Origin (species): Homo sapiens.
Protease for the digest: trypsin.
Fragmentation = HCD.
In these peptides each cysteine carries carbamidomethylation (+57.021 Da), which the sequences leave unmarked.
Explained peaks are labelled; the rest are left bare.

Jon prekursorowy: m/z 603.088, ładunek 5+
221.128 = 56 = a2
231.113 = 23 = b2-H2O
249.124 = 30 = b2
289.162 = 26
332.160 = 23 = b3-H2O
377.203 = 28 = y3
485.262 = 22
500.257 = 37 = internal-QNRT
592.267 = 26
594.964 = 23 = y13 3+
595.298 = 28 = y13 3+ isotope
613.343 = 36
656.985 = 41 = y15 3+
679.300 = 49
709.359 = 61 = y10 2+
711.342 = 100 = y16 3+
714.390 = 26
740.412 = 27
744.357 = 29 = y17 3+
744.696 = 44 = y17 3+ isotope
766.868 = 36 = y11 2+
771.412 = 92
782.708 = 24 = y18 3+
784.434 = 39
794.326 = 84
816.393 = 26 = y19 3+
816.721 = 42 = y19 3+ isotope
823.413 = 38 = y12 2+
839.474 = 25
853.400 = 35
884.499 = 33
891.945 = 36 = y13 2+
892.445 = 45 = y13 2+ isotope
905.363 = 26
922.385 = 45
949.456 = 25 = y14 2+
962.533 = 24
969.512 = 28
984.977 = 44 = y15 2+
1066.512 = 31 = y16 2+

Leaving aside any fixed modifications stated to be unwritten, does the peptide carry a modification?
No reportable modification.

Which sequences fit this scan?
FTTSQTDVYADHLDWHYRQNRTEK (confidence 99%)

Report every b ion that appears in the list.
b2.